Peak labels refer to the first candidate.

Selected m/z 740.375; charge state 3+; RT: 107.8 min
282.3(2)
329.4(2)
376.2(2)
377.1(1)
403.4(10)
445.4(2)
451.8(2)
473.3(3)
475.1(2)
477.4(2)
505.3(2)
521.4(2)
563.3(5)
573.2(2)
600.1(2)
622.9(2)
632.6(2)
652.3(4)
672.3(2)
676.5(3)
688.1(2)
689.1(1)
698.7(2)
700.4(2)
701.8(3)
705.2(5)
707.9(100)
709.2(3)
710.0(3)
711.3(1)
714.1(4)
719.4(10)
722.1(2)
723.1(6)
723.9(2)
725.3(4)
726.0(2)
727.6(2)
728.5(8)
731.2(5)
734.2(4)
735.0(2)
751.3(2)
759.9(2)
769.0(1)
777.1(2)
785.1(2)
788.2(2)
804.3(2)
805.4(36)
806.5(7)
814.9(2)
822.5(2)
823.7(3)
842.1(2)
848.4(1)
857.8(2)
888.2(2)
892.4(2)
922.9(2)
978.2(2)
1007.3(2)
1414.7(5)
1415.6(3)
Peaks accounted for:
ion	m/z
y5+	652.3
y11+	1414.7
y11++	707.9
b3+ +[+229.1629]-VPH	563.3
b4+ +I	676.5
b5+ +E	805.4
b5++	403.4
b6++ +P	451.8
b10-H2O++	701.8
b5+ 13C	806.5
y11+ 13C	1415.6
Possible peptides:
  [+229.1629]-VPHIEPPEYEFFWGSR	near certain
Modified residues: a TMT 6/10/11-plex tag on the N-terminus
Elemental formula: C104[13C]4H148N23[15N]O27
Monoisotopic mass: 2218.1050 Da
Organism: Mus musculus
Order taken from the database: V1-H3, P7-F11, F12-R16

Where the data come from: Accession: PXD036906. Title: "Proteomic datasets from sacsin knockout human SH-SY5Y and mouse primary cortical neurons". Sampled organism(s): Mus musculus. The protein sample was treated with trypsin for digestion. MS/MS fragmentation: CID. Fragment masses are of low resolution, good to about 0.5 m/z.